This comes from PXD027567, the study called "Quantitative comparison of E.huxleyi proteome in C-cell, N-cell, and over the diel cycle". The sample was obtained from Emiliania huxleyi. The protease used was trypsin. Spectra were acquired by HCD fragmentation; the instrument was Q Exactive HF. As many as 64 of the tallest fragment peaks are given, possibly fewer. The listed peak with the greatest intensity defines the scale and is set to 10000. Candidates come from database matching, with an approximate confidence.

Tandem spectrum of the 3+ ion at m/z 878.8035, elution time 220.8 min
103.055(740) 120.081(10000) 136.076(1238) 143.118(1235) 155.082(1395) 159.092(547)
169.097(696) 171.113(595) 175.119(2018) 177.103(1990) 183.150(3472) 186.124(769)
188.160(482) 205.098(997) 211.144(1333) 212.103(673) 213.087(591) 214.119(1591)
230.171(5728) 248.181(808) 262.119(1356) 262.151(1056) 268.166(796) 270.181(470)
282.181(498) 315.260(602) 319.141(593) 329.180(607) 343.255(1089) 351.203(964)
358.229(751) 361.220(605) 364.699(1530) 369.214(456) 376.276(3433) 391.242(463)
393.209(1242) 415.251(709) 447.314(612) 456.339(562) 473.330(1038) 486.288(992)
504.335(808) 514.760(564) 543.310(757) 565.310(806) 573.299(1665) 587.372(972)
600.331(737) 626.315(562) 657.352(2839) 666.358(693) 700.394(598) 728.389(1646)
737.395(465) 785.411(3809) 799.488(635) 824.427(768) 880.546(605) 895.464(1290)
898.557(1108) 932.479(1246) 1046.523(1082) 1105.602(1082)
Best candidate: (+229.16)-QGAGGGAGFNVGLVDPIASATGFVSR [near certain, 99%]
PTMs: a TMT 6/10/11-plex tag on the N-terminus; Formula: C113[13C]4H185N32[15N]O36; Calculated mass: 2633.3765 Da; Matched intensity: 68%; Bonds covered: 19 of 25; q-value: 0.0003; Protein: peptidylprolyl isomerase (EMIHUDRAFT_425817, R1EP75); Location: 65-90; Species: Emiliania huxleyi; Observed mass: 2633.389 Da; Order not fixed by the main ion series: V11-D15, P16-I17, G22-F23
Interpreted peaks: {"175.12": "y1", "262.15": "y2", "361.22": "y3", "565.31": "y5", "666.36": "y6", "737.40": "y7", "824.43": "y8", "895.46": "y9", "1105.60": "y11", "358.23": "b1", "415.25": "b2", "486.29": "b3", "543.31": "b4", "600.33": "b5", "657.35": "b6", "728.39": "b7", "785.41": "b8", "932.48": "b9", "1046.52": "b10", "700.39": "a7", "143.12": "internal GL-CO", "171.11": "internal GL", "177.10": "internal GF-CO", "183.15": "internal PI-CO", "186.12": "internal NV-CO", "205.10": "internal GF", "211.14": "internal PI", "213.09": "internal DP", "214.12": "internal NV", "262.12": "internal FN", "270.18": "internal VGL", "282.18": "internal PIA", "319.14": "internal GFN", "369.21": "internal PIAS", "120.08": "F immonium", "230.17": "intact tag"}